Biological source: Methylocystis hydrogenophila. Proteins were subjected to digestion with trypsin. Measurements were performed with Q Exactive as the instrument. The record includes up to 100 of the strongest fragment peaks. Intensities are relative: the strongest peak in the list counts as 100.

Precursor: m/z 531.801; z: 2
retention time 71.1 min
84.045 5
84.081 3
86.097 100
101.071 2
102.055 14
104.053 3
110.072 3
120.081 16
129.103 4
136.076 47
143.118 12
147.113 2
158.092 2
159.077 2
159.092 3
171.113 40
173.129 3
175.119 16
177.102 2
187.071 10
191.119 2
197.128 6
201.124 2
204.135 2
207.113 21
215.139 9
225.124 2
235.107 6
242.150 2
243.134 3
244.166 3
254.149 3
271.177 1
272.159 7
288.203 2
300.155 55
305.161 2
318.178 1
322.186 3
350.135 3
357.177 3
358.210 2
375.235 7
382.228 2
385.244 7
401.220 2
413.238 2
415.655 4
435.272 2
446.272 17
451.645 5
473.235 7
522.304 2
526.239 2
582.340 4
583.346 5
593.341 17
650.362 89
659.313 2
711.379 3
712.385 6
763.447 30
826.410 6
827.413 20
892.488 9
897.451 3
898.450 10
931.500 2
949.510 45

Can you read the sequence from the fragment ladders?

The precursor sits at m/z 531.801 with charge 2+, so the neutral mass is 1061.587 Da.

y series read C-terminus first; origin at water plus a proton (19.018):
y1 175.119: +156.101 = R
y2 288.203: +113.084 = L/I
y3 375.235: +87.032 = S
y4 446.272: +71.037 = A
y5 593.341: +147.069 = F
y6 650.362: +57.021 = G
y7 763.447: +113.085 = L/I
y8 892.488: +129.041 = E
y9 949.510: +57.022 = G
How far from the last y ion to MH+? 113.08 = L/I

b ladder from the N-terminus, baseline proton = 1.007:
b2 171.113: +170.106 = possibly A + V, or G + L/I (order not shown)
b3 300.155: +129.042 = E
b4 413.238: +113.083 = L/I

This spectrum was matched to IGEIGFASLR, which has a computed mass of 1061.587 Da. Caveat: nothing in these steps tells L from I.

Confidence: 99%
What each peak is:
* 86.097 = imm(L/I)
* 650.362 = y6
* 300.155 = b3
* 949.510 = y9
* 171.113 = b2
* 763.447 = y7
* 593.341 = y5
* 446.272 = y4
* 120.081 = imm(F)
* 175.119 = y1
* 102.055 = imm(E)
* 143.118 = a2
* 187.071 = int GE
* 892.488 = y8
* 215.139 = int EI-CO
* 385.244 = a4
* 272.159 = a3
* 375.235 = y3
* 84.045 = imm(E-H2O)
* 243.134 = int EI
* 357.177 = int GEIG
* 173.129 = int SL-CO
* 413.238 = b4
* 158.092 = y1-NH3
* 931.500 = y9-H2O
* 382.228 = y7^2
* 159.077 = int AS
* 288.203 = y2
* 225.124 = int EI-H2O
* 358.210 = y3-NH3
* 201.124 = int SL
* 271.177 = y2-NH3
* 318.178 = int IGF